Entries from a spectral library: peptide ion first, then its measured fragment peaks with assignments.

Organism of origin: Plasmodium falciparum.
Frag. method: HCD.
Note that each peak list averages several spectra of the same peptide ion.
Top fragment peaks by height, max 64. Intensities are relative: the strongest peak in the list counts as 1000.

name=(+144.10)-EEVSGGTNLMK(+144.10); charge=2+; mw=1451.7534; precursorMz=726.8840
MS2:
104.053: 23 M immonium
110.071: 122
129.103: 103
136.076: 107
145.109: 382 tag ion
175.119: 40
198.088: 23 int TN-H2O
200.140: 25 int NL-CO
216.099: 42 int TN
226.119: 46
228.135: 39 int NL
228.183: 92
246.157: 260 a1
246.193: 36
274.152: 446 b1
274.187: 41 y1-NH3
291.215: 1000 y1
301.200: 31
375.201: 165 a2
403.195: 827 b2
404.300: 71
417.176: 33
420.256: 54
422.256: 544 y2
443.226: 25
474.269: 181 a3
484.254: 24 b3-H2O
502.264: 496 b3
512.248: 24
513.230: 29
530.258: 50
535.341: 188 y3
561.302: 25 a4
571.286: 132 b4-H2O
589.296: 158 b4
628.308: 39 b5-H2O
632.361: 25 y4-NH3
646.318: 73 b5
649.384: 144 y4
683.396: 233
703.339: 98 b6
709.374: 78
717.880: 158 p-H2O 2+
750.433: 75 y5
786.377: 57 b7-H2O
804.388: 62 b7
807.457: 101 y6
847.454: 23 y7-NH3
864.475: 278 y7
890.437: 30 a8
900.418: 58 b8-H2O
918.430: 238 b8
933.497: 49 y8-H2O
934.486: 50 y8-NH3
950.508: 28
951.507: 548 y8
1003.522: 24 a9
1031.515: 118 b9
1050.576: 169 y9
1162.573: 38
1179.619: 137 y10
1290.651: 60
1307.660: 38
1308.660: 250
Probability: 99%

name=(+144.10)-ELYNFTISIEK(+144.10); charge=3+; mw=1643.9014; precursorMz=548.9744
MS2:
102.055: 58 E immonium
110.072: 180
129.103: 101
130.050: 85
130.087: 57
136.076: 463 Y immonium
145.109: 224 tag ion
147.077: 121
147.113: 87
157.134: 70
159.092: 59
163.087: 76
167.082: 56
173.129: 302 int IS-CO
175.109: 53
175.120: 131
183.114: 53 int IS-H2O
183.150: 142
187.145: 142 int TI-CO
191.082: 70
201.124: 146 int IS
209.104: 64
212.104: 64
215.140: 79 int TI
223.109: 76
228.184: 75
231.114: 77
262.120: 81 int NF
274.153: 168 b1
280.705: 99
291.216: 1000 y1
294.146: 76
308.174: 56
328.131: 55
338.219: 87
357.737: 59
387.238: 280 b2
402.249: 360 y2-H2O
404.301: 61
420.260: 707 y2
423.202: 65
429.260: 88
439.216: 119
447.730: 57
448.224: 80
491.297: 57 y7 2+
522.308: 96 a3
533.345: 222 y3
542.346: 130
562.336: 73
577.273: 59
592.325: 91
595.285: 84
620.378: 619 y4
636.351: 66 a4
641.415: 95
643.357: 114
664.347: 657 b4
713.439: 52
733.463: 157 y5
746.383: 106
793.425: 86
811.416: 199 b5
894.453: 173 b6-H2O
Probability: 99%

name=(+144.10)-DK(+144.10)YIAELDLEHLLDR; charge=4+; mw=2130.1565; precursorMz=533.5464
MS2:
110.071: 105 H immonium
136.076: 67 Y immonium
145.109: 79 tag ion
158.092: 34 y1-NH3
175.119: 217 y1
176.082: 34
178.134: 40
188.151: 38
223.155: 32 int HL-CO
230.114: 44
249.099: 44
251.150: 55 int HL
260.136: 92 b1
266.670: 46 b2 2+
291.215: 214
327.190: 36 y5 2+
334.205: 273
348.202: 113 b3 2+
348.236: 32
362.253: 52
377.181: 35
390.747: 295
402.246: 39
403.230: 295 y3
404.299: 88
404.745: 117 b4 2+
408.272: 42
438.283: 51
440.263: 130 b5 2+
470.346: 47
490.786: 64
491.293: 68
493.313: 31
504.784: 463 b6 2+
509.298: 52
509.800: 64
510.277: 35
516.314: 626 y4
529.044: 42 p-H2O 4+
539.289: 74 b11 3+
539.960: 34
547.331: 31
561.326: 133 b7 2+
562.308: 52 y9 2+
569.414: 49
583.337: 40
609.833: 44 b8-H2O 2+
617.327: 39
618.335: 67
618.839: 1000 b8 2+
623.363: 37
627.332: 33
653.373: 357 y5
662.342: 37
663.420: 34
667.406: 40 a3
695.398: 94 b3
749.423: 40
764.399: 54 y6-H2O
782.417: 96 y6
808.484: 67 b4
879.517: 54 b5
1008.555: 36 b6
1010.523: 32 y8
Probability: 99%

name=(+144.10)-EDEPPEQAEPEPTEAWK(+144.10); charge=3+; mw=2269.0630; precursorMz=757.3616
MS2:
110.069: 151
127.084: 64
129.100: 65
136.073: 98
145.105: 304 tag ion
155.078: 62
171.109: 99 int PT-CO
173.052: 77
175.050: 69
175.115: 118
181.093: 106 int PT-H2O
195.109: 71 int PP
199.104: 444 int PT
201.083: 84 int AE
209.088: 61 int EP-H2O
212.098: 58
213.083: 62
226.078: 100
227.098: 418 int EP
228.178: 138
243.104: 102
244.088: 67
258.188: 56
274.147: 98 b1
285.133: 78
291.209: 1000 y1
308.135: 120
310.134: 121 int EPT-H2O
324.149: 183 int EPP
328.144: 86 int EPT
341.175: 56
355.155: 139 int PEQ
356.661: 115
389.172: 478 b2
399.181: 135 int PTEA
402.240: 105
405.251: 126
420.250: 228
421.183: 72
438.233: 143 y6 2+
452.207: 183 int PPEQ
477.287: 491 y2
480.286: 68
490.220: 77 a3
498.187: 69
508.281: 77
518.214: 815 b3
519.292: 58
520.728: 70
523.243: 88 int PPEQA
535.276: 90
548.324: 370 y3
606.314: 118
615.266: 527 b4
652.285: 138 int PPEQAE
677.366: 188 y4
778.413: 122 y5
788.417: 130
841.360: 197 b6
859.431: 112
875.465: 425 y6
901.502: 75
969.416: 61 b7
1101.559: 162 y8
Probability: 99%